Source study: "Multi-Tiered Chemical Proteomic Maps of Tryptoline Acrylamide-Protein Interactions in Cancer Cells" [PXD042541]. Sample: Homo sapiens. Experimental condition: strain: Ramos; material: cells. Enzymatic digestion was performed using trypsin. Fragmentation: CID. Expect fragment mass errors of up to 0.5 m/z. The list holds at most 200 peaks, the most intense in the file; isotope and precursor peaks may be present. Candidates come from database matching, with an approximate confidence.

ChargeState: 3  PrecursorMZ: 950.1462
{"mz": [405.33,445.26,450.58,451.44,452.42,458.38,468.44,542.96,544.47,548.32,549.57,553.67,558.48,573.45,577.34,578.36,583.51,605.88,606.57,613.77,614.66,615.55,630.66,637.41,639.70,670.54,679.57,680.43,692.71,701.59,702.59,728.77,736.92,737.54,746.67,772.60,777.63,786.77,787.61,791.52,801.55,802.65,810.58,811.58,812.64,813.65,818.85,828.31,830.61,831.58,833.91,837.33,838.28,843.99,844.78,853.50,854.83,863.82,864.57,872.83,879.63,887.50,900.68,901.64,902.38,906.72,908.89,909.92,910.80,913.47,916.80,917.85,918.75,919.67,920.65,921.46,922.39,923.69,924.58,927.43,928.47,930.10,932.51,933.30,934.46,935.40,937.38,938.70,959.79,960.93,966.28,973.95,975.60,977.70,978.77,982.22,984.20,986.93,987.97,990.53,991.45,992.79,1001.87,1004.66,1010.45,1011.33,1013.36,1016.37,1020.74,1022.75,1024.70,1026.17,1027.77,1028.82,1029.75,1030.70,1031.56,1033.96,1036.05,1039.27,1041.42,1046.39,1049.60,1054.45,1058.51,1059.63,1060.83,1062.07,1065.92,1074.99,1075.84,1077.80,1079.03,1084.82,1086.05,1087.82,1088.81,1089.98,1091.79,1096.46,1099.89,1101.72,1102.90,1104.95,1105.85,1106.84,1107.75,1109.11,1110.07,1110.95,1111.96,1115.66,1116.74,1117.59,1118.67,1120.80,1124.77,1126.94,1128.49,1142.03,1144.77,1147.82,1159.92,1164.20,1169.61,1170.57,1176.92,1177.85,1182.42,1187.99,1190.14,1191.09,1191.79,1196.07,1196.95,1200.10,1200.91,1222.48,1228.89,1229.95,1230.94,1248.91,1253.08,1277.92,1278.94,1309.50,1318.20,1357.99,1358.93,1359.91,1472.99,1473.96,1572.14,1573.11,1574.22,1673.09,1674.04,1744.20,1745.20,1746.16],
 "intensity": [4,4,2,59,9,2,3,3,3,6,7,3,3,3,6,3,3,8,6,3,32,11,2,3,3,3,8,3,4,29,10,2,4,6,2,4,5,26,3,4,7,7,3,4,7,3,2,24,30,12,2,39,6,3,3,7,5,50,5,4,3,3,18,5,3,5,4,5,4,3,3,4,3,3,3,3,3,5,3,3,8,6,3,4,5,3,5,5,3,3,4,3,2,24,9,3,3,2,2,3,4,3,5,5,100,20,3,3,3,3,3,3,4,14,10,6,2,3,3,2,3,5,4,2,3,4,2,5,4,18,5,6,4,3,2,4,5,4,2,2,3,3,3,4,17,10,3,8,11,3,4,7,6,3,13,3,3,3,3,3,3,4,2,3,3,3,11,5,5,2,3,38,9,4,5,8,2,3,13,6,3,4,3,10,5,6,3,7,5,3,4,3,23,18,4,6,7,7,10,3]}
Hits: {"(+304.21)-YDSMVQSLEDVTAQFESYK(+304.21)": "99%"}
Chemical formula: C114[13C]14H196N24[15N]4O42S
Precursor mass error: +1.2 ppm
Matched intensity: 50%
Bond coverage: 16 of 18
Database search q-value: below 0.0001
Neutral mass: 2847.417 Da
Assignments:
451.44: y1
452.42: y1 isotope
468.44: b1
583.51: b2
614.66: y2
615.55: y2 isotope
701.59: y3
702.59: y3 isotope
786.77: b11^2+
801.55: b4
828.31: b12-18^2+
830.61: y4
831.58: y4 isotope
837.33: b12^2+
863.82: b13-18^2+
900.68: b5
901.64: b5 isotope
977.70: y5
978.77: y5 isotope
1010.45: b15^2+
1028.82: b6
1029.75: b6 isotope
1074.99: b16^2+
1105.85: y6
1106.84: y6 isotope
1176.92: y7
1177.85: y7 isotope
1228.89: b8
1229.95: b8 isotope
1277.92: y8
1278.94: y8 isotope
1357.99: b9
1358.93: b9 isotope
1472.99: b10
1473.96: b10 isotope
1572.14: b11
1573.11: b11 isotope
1673.09: b12
1674.04: b12 isotope